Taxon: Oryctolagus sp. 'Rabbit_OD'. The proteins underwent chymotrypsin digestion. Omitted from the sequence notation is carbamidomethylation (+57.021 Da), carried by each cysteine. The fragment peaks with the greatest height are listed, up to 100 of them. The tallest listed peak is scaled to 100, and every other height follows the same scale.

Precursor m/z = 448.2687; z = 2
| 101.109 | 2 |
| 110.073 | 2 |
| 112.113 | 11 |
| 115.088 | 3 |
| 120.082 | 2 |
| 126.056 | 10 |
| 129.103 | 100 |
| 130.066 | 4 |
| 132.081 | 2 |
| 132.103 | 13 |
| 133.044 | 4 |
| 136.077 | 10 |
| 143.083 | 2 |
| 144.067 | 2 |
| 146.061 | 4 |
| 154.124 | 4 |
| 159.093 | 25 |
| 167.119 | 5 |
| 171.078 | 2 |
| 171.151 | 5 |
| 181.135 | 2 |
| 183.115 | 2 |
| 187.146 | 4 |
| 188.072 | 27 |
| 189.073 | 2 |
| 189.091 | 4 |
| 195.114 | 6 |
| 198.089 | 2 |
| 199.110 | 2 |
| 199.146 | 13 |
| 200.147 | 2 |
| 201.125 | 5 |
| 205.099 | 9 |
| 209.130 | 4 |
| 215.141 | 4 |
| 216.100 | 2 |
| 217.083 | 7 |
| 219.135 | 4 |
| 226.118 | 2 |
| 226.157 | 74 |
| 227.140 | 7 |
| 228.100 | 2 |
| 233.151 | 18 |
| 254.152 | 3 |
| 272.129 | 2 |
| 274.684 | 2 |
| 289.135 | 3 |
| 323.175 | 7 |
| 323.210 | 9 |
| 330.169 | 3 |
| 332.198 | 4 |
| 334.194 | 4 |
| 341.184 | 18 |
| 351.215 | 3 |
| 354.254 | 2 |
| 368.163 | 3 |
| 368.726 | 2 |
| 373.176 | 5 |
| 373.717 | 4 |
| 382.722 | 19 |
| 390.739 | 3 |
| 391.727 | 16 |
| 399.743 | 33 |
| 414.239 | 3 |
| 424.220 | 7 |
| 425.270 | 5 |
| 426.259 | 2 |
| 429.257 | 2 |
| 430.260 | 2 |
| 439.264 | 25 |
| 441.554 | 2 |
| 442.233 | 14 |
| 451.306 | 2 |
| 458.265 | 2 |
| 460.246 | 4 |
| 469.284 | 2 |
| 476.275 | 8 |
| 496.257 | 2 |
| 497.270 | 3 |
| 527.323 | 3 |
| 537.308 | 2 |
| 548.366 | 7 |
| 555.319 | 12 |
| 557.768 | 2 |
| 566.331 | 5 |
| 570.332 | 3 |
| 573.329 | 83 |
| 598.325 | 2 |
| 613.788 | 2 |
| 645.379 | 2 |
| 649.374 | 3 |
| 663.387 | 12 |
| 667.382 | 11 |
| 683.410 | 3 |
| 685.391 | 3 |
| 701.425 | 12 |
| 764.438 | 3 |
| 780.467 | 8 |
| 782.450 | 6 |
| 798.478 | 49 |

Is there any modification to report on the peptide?
No, there is none to report.

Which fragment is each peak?
101.109: Imm-K, 132.103: y1, 167.119: a2, 195.114: b2, 215.141: y2-H2O, 217.083: internal-DT, 226.157: internal-PK, 233.151: y2, 274.684: b5 2+, 323.210: b3, 330.169: y3-H2O, 332.198: b6 2+, 341.184: internal-PKD, 351.215: y6 2+, 354.254: internal-KPK, 373.717: b7-H2O 2+, 382.722: b7 2+, 390.739: y7-H2O 2+, 399.743: y7 2+, 439.264: p-H2O 2+, 442.233: internal-PKDT, 451.306: internal-PKPK, 458.265: y4-H2O, 476.275: y4, 555.319: y5-H2O, 566.331: internal-PKPKD, 573.329: y5, 645.379: b6-H2O, 663.387: b6, 667.382: internal-PKPKDT, 683.410: y6-H2O, 701.425: y6, 764.438: b7, 780.467: y7-H2O, 798.478: y7

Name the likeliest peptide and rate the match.
1. PPKPKDTL | 0.99

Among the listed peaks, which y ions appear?
y1, y2, y4, y5, y6 and y7.

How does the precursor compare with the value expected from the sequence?
A theoretical m/z of 448.2660 puts the error at +6.0 ppm.